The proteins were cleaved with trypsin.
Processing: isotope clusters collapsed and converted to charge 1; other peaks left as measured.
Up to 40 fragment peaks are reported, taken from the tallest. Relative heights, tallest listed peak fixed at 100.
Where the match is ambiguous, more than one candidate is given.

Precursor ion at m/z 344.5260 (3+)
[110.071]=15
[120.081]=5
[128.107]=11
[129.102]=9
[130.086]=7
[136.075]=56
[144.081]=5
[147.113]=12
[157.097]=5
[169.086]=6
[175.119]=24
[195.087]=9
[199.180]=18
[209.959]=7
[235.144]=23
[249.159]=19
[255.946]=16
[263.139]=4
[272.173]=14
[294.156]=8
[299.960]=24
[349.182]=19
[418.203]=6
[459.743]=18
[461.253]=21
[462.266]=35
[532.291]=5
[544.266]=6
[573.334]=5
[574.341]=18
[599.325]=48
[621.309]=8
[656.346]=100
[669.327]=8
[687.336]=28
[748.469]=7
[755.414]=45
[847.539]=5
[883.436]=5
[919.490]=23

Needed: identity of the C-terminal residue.
Arginine, symbol R.

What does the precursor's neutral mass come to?
1030.556 Da [(m/z − 1.00728) × 3].

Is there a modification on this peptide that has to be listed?
No.

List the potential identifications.
LYVGHLSSR
Estimated probability: 0.99

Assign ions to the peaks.
110.071 [imm(H)] | 129.102 [internal VG-CO] | 136.075 [imm(Y)] | 157.097 [internal VG] | 175.119 [y1] | 195.087 [internal GH] | 235.144 [internal YV-CO] | 249.159 [a2] | 263.139 [internal YV] | 294.156 [internal VGH] | 349.182 [y3] | 459.743 [y8²⁺] | 462.266 [y4] | 599.325 [y5] | 656.346 [y6] | 755.414 [y7]